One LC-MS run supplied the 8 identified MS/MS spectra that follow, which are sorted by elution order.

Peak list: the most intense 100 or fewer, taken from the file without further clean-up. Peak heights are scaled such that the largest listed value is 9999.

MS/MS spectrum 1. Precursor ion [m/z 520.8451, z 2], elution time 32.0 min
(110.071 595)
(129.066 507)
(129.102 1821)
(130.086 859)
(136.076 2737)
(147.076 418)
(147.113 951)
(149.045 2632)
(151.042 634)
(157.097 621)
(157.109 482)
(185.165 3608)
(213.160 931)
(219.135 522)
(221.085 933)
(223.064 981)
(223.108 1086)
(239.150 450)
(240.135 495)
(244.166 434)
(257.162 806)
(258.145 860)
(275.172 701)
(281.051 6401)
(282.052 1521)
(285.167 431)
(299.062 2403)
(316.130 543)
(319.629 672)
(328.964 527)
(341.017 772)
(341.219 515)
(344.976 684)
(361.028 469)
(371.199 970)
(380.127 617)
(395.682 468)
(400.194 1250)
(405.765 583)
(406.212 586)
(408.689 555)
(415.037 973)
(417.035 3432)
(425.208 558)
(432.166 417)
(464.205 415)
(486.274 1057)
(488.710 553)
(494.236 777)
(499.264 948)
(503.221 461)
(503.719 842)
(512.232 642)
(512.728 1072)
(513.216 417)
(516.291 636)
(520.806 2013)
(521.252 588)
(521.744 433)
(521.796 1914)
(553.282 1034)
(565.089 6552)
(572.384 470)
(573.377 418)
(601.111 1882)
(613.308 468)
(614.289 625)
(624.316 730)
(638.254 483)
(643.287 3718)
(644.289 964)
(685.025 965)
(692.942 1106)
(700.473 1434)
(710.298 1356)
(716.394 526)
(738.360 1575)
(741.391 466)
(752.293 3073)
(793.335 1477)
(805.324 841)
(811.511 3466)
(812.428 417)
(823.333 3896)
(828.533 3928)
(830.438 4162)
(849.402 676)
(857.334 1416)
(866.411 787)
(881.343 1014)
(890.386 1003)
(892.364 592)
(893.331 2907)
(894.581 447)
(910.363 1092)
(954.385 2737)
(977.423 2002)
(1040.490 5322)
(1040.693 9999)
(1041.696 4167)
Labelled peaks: [(147.113, "y1"), (275.172, "y2"), (700.473, "y6"), (828.533, "y7"), (213.160, "b2"), (341.219, "b3"), (894.581, "b8"), (129.102, "y1-H2O"), (130.086, "y1-NH3"), (257.162, "y2-H2O"), (258.145, "y2-NH3"), (811.511, "y7-NH3"), (185.165, "a2")]
Putative peptide: LVQKAILQK
Assignment confidence: 0.90
Mods: none
Organism: Homo sapiens

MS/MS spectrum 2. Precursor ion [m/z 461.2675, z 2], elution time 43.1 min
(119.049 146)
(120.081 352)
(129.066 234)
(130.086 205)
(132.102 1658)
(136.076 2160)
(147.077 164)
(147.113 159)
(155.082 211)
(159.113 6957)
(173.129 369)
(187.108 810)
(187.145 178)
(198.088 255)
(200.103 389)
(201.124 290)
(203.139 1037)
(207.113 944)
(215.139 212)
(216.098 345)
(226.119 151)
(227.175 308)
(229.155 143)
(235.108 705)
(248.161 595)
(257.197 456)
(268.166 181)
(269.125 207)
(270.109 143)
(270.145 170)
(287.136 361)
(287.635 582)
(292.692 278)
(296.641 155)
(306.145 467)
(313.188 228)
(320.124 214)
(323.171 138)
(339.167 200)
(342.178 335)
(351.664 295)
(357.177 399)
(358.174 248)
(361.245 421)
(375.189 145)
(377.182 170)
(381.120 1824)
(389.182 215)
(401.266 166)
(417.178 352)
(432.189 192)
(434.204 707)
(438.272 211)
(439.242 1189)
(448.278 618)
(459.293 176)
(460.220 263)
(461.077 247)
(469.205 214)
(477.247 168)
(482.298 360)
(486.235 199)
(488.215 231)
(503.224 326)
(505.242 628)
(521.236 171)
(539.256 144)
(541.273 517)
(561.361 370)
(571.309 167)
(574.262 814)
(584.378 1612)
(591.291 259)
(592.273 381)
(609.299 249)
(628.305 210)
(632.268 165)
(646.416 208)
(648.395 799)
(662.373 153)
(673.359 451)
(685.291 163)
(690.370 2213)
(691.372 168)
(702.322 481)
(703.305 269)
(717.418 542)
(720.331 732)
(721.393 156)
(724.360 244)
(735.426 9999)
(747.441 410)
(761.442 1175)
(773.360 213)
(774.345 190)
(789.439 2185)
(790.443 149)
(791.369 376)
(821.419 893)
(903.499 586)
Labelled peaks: [(147.113, "y1"), (248.161, "y2"), (361.245, "y3"), (448.278, "y4"), (561.361, "y5"), (648.395, "y6"), (735.426, "y7"), (187.108, "b2"), (130.086, "y1-NH3"), (717.418, "y7-H2O"), (159.113, "a2"), (375.189, "SSIS internal")]
Putative peptide: SVSSISLTK
Assignment confidence: 0.99
Mods: none
Organism: Homo sapiens

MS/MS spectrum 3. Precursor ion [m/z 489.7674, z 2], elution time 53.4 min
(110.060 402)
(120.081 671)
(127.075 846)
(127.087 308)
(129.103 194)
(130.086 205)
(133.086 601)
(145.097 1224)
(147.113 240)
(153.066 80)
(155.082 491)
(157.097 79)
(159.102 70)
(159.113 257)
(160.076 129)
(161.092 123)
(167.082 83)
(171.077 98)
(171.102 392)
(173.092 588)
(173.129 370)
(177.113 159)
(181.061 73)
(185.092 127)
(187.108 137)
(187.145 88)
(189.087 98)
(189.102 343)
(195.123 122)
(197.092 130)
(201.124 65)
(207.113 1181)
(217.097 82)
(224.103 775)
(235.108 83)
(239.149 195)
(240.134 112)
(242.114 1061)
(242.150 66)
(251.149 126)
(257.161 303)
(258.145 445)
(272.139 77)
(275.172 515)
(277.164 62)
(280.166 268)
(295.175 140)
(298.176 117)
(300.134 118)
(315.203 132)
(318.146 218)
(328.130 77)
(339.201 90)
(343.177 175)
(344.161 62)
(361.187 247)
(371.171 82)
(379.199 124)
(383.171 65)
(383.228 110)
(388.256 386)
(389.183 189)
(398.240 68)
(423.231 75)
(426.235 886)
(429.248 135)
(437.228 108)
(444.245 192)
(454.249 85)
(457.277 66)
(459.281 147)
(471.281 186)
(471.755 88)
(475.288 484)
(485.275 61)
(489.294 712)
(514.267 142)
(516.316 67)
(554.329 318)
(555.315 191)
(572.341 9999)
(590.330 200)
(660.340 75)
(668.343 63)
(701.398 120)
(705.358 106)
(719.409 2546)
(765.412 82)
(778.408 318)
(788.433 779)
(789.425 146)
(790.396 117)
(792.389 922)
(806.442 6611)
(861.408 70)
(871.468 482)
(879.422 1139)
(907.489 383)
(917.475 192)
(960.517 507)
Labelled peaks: [(147.113, "y1"), (275.172, "y2"), (388.256, "y3"), (475.288, "y4"), (572.341, "y5"), (719.409, "y6"), (806.442, "y7"), (907.489, "y8"), (454.249, "y8 2+"), (173.092, "b2"), (129.103, "y1-H2O"), (130.086, "y1-NH3"), (257.161, "y2-H2O"), (258.145, "y2-NH3"), (457.277, "y4-H2O"), (554.329, "y5-H2O"), (555.315, "y5-NH3"), (701.398, "y6-H2O"), (788.433, "y7-H2O"), (155.082, "b2-H2O"), (242.114, "b3-H2O"), (389.183, "b4-H2O"), (145.097, "a2"), (157.097, "PS-CO internal"), (161.092, "TS-CO internal"), (167.082, "PS-H2O internal"), (171.077, "TS-H2O internal"), (173.129, "SL-CO internal"), (185.092, "PS internal"), (189.087, "TS internal"), (201.124, "SL internal"), (207.113, "SF-CO internal"), (217.097, "SF-H2O internal"), (235.108, "SF internal"), (242.150, "LQ internal"), (280.166, "PSL-H2O internal"), (298.176, "PSL internal"), (426.235, "PSLQ internal"), (120.081, "immonium F")]
Putative peptide: ATSFPSLQK
Assignment confidence: 0.99
Mods: none
Organism: Homo sapiens

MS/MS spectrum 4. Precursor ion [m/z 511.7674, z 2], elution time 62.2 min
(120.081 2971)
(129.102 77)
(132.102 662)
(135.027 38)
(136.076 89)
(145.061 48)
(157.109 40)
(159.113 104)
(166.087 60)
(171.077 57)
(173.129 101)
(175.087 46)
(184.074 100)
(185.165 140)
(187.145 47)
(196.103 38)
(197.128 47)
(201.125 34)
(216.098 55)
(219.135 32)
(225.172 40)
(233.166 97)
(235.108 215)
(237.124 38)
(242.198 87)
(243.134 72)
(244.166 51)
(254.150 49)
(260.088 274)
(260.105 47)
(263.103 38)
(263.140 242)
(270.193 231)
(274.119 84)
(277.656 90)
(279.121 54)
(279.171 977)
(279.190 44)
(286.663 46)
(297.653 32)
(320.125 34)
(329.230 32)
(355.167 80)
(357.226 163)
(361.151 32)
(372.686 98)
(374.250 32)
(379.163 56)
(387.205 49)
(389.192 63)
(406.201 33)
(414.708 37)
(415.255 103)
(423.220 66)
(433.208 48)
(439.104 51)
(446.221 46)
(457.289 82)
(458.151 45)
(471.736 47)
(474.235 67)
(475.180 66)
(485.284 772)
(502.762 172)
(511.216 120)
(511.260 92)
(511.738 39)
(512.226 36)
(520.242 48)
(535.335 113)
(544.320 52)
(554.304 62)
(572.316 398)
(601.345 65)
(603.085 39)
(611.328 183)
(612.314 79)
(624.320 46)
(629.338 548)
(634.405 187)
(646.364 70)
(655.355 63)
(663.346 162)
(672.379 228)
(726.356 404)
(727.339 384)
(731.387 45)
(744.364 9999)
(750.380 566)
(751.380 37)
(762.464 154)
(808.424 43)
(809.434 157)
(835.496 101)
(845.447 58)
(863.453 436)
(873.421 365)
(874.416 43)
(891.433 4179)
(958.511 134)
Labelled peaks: [(132.102, "y1"), (279.171, "y2"), (270.193, "b2"), (357.226, "b3"), (485.284, "b4"), (572.316, "b5"), (286.663, "b5 2+"), (629.338, "b6"), (744.364, "b7"), (372.686, "b7 2+"), (891.433, "b8"), (446.221, "b8 2+"), (433.208, "y4-H2O"), (520.242, "y5-H2O"), (554.304, "b5-H2O"), (277.656, "b5-H2O 2+"), (611.328, "b6-H2O"), (612.314, "b6-NH3"), (726.356, "b7-H2O"), (727.339, "b7-NH3"), (873.421, "b8-H2O"), (242.198, "a2"), (329.230, "a3"), (457.289, "a4"), (544.320, "a5"), (601.345, "a6"), (502.762, "precursor-H2O 2+"), (145.061, "SG internal"), (173.129, "IS-CO internal"), (201.125, "IS internal"), (216.098, "SQ internal"), (235.108, "DF-CO internal"), (260.088, "SGD internal"), (263.103, "DF internal"), (320.125, "GDF internal"), (120.081, "immonium F")]
Putative peptide: RISQSGDFL
Assignment confidence: 0.99
Mods: none
Organism: Homo sapiens

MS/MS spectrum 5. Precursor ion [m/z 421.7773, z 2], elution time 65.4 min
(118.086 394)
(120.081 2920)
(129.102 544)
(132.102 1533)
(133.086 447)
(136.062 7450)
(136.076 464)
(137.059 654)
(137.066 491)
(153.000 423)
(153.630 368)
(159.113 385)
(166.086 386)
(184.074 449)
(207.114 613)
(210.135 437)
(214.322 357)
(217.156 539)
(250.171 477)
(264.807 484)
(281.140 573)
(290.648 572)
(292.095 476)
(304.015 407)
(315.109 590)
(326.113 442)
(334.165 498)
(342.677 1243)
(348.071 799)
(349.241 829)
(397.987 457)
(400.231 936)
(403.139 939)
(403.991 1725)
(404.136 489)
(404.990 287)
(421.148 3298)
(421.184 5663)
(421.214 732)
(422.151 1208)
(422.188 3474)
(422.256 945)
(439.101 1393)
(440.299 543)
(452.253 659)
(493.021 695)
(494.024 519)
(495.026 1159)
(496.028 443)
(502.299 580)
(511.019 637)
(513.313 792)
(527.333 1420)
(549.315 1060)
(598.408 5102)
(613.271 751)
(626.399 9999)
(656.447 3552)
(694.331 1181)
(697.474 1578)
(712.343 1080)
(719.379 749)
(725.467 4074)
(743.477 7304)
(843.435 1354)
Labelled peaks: [(118.086, "y1"), (217.156, "y2"), (656.447, "y6"), (743.477, "y7"), (400.231, "b4"), (513.313, "b5"), (626.399, "b6"), (725.467, "b7"), (159.113, "a2"), (598.408, "a6"), (697.474, "a7"), (440.299, "GRIL internal")]
Putative peptide: VSGRILVV
Assignment confidence: 0.99
Mods: none
Organism: Homo sapiens

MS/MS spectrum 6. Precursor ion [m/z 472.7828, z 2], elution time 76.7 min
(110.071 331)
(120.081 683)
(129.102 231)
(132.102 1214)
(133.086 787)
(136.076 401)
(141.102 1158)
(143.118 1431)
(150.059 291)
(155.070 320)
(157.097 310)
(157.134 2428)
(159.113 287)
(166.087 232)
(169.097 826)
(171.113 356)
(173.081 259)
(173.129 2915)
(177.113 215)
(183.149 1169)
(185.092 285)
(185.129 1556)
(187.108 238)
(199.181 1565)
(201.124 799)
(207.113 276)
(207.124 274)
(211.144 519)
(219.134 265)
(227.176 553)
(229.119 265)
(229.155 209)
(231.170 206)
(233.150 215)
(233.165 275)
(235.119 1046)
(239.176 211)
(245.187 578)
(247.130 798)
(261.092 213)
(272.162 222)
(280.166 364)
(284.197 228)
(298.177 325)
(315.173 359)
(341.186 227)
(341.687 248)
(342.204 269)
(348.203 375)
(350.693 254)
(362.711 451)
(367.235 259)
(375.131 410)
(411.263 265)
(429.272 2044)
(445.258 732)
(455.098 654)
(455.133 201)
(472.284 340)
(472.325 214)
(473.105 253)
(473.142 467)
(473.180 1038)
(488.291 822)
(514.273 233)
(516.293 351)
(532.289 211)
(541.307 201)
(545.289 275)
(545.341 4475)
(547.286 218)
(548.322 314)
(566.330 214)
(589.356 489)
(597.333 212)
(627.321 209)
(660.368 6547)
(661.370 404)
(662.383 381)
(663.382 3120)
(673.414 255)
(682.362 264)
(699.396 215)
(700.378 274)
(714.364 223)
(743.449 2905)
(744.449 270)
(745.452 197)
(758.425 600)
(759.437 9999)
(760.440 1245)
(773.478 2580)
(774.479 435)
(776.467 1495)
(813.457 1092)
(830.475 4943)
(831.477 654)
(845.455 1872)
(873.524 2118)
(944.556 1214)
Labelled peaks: [(132.102, "y1"), (245.187, "y2"), (429.272, "y4"), (566.330, "y5"), (663.382, "y6"), (776.467, "y7"), (873.524, "y8"), (169.097, "b2"), (516.293, "b5"), (700.378, "b7"), (350.693, "b7 2+"), (813.457, "b8"), (227.176, "y2-H2O"), (411.263, "y4-H2O"), (548.322, "y5-H2O"), (682.362, "b7-H2O"), (341.687, "b7-H2O 2+"), (141.102, "a2"), (944.556, "precursor"), (110.071, "immonium H")]
Putative peptide: APLPHPSLL
Assignment confidence: 0.99
Mods: none
Organism: Homo sapiens

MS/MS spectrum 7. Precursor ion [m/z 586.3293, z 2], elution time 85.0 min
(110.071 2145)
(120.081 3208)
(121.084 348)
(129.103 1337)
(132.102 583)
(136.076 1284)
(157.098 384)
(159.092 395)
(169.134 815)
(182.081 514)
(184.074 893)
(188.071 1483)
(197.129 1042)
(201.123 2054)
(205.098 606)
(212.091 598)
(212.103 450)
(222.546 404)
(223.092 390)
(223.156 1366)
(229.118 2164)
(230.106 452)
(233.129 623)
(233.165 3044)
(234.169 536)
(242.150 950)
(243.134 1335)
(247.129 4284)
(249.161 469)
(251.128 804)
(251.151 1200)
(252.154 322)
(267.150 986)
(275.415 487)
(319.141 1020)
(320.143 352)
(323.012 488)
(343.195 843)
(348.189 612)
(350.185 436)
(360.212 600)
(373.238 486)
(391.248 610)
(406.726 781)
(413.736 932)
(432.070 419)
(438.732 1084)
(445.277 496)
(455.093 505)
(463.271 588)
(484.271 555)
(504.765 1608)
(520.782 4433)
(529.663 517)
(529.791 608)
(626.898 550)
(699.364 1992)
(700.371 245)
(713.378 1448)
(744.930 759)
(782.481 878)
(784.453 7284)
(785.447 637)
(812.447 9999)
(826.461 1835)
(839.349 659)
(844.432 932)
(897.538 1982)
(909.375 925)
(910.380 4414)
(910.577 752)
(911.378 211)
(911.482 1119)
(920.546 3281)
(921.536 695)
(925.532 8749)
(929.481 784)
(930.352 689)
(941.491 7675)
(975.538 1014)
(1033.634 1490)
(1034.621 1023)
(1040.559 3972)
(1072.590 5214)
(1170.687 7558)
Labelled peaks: [(132.102, "y1"), (247.129, "y2"), (360.212, "y3"), (975.538, "y8"), (1072.590, "y9"), (197.129, "b2"), (484.271, "b4"), (699.364, "b6"), (350.185, "b6 2+"), (812.447, "b7"), (406.726, "b7 2+"), (925.532, "b8"), (463.271, "b8 2+"), (1040.559, "b9"), (520.782, "b9 2+"), (229.118, "y2-H2O"), (169.134, "a2"), (784.453, "a7"), (897.538, "a8"), (713.378, "PMRQSI internal"), (700.371, "b6 13C")]
Putative peptide: VPMRQSIIDL
Assignment confidence: 0.99
Mods: none
Organism: Homo sapiens

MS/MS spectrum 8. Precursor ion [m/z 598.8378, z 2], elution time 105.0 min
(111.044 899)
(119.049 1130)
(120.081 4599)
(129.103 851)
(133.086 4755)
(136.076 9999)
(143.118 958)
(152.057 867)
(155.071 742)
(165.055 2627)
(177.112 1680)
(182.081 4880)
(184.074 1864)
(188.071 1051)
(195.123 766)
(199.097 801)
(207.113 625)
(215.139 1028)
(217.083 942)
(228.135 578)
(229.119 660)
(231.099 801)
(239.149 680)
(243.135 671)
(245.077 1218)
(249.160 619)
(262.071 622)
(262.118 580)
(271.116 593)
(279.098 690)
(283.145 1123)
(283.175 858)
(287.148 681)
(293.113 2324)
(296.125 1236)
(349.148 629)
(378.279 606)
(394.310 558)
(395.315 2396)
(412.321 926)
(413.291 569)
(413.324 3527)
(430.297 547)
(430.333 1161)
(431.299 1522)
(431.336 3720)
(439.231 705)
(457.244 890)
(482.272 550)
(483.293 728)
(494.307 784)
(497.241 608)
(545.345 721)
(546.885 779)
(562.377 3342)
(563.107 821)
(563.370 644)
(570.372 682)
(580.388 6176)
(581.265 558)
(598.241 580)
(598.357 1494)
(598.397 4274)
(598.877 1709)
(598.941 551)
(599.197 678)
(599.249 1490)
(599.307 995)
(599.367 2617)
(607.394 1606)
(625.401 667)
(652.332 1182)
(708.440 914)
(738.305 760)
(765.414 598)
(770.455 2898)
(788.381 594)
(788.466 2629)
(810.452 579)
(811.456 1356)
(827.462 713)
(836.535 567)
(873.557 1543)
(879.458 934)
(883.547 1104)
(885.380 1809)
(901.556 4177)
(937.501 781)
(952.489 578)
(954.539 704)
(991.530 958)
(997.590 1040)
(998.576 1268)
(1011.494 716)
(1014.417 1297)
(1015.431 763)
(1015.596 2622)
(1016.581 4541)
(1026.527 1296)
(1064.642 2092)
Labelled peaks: [(182.081, "y1"), (296.125, "y2"), (954.539, "y7"), (243.135, "b2"), (625.401, "b5"), (788.466, "b6"), (901.556, "b7"), (1015.596, "b8"), (279.098, "y2-NH3"), (494.307, "b4-H2O"), (607.394, "b5-H2O"), (770.455, "b6-H2O"), (883.547, "b7-H2O"), (997.590, "b8-H2O"), (998.576, "b8-NH3"), (215.139, "a2"), (873.557, "a7"), (136.076, "immonium Y")]
Putative peptide: ELLRLYLNY
Assignment confidence: 0.99
Mods: none
Organism: Homo sapiens

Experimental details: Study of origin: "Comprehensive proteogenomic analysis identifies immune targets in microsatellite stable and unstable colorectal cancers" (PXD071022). The specimen is from Homo sapiens. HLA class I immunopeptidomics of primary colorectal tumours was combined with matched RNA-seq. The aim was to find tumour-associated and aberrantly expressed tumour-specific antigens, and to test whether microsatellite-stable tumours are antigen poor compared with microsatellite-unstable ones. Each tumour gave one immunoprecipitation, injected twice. Recorded for this sample: material: primary tumor tissue (colon); clinical group: gastrointestinal stromal tumor; extract: HLA class I peptides (W6/32 immunoprecipitation). Measurement was carried out with no protease digestion. The experiment used Orbitrap Ascend as its mass spectrometer.